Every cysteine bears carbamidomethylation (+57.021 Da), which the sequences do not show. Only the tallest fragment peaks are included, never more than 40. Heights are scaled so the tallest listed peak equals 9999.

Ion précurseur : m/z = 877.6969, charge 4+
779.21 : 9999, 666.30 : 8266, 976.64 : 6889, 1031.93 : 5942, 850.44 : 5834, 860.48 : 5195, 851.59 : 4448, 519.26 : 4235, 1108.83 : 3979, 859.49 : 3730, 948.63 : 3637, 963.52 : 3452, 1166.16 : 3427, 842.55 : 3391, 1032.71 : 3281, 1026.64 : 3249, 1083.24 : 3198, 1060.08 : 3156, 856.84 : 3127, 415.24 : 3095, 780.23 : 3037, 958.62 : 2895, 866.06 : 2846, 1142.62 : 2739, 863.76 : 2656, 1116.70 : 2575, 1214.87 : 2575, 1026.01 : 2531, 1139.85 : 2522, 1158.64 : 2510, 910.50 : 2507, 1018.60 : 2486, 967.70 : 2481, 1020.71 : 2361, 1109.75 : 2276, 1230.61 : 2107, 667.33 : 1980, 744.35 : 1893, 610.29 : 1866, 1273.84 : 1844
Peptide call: VSDIPQYSQLVLNVCETLQEEVIALFDQTR
Chance of being right: 0.90
Competing matches: none close
Calculated monoisotopic mass: 3506.7603 Da
Matched intensity: 44%
Cleavages seen: 10 of 29
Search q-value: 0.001
Order taken from the database: V1-I4, P5-Q9, L10-V11, C15-V22, A24-L25, D27-R30
Explained peaks: y_4 at 519.26 | y_5 at 666.30 | y_7 at 850.44 | y_8 at 963.52 | y_16++ at 976.64 | y_17++ at 1026.01 | y_18++ at 1083.24 | y_19++ at 1139.85 | b_4 at 415.24 | b_9 at 1018.60 | b_11 at 1230.61 | y_16-H2O++ at 967.70 | b_21-H2O++ at 1214.87 | y_6 or b_14++ at 779.21 | y_5 13C at 667.33

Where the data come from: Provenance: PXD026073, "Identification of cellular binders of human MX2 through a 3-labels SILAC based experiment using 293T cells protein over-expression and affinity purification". Source species: Homo sapiens. Recorded for this sample: strain: 293T; material: cell lysate; extract: streptavidin affinity purification. Digestion: trypsin. For these measurements the instrument was LTQ Orbitrap Velos. Expect fragment mass errors of up to 0.5 m/z.